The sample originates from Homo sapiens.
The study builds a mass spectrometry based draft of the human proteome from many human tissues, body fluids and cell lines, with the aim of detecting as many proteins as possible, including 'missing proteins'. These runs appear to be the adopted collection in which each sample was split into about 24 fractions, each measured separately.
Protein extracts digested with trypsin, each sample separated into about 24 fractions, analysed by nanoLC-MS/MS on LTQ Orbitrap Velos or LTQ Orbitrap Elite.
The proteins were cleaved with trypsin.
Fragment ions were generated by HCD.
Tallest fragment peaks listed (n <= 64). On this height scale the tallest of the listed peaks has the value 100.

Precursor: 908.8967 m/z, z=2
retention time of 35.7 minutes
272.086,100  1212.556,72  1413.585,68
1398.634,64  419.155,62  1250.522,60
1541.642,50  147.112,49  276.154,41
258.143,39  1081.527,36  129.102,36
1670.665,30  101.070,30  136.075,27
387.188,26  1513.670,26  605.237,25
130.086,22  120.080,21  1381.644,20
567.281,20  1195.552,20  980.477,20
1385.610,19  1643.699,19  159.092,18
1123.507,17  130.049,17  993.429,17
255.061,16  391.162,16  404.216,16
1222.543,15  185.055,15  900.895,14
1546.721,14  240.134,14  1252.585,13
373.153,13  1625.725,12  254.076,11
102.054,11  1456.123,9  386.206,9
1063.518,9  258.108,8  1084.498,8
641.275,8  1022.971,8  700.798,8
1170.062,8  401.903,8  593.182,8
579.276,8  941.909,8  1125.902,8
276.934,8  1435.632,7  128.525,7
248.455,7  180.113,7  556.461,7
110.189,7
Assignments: 101.070 = imm(Q), 102.054 = imm(E), 120.080 = imm(F), 129.102 = y1-H2O, 130.049 = a1, 130.086 = y1-NH3, 136.075 = imm(Y), 147.112 = y1, 159.092 = imm(W), 254.076 = b2-H2O, 255.061 = b2-NH3, 258.108 = int(QE), 258.143 = y2-H2O, 272.086 = b2, 276.154 = y2, 386.206 = y3-H2O, 387.188 = y3-NH3, 391.162 = a3, 404.216 = y3, 419.155 = b3, 567.281 = y4, 605.237 = b4, 980.477 = y7, 993.429 = b7, 1063.518 = y8-H2O, 1081.527 = y8, 1195.552 = y9-NH3, 1212.556 = y9, 1250.522 = b9, 1398.634 = y10, 1413.585 = b10, 1541.642 = b11, 1670.665 = b12
Leading candidate: [Acetyl]-DNFWMTRQEYQEK
Match probability: 99%
Modified residues: acetylation on the N-terminus
Error: -5.4 ppm
Matched intensity: 75%
Bond coverage: 10 of 12
Species: Homo sapiens
Observed mass: 1815.779 Da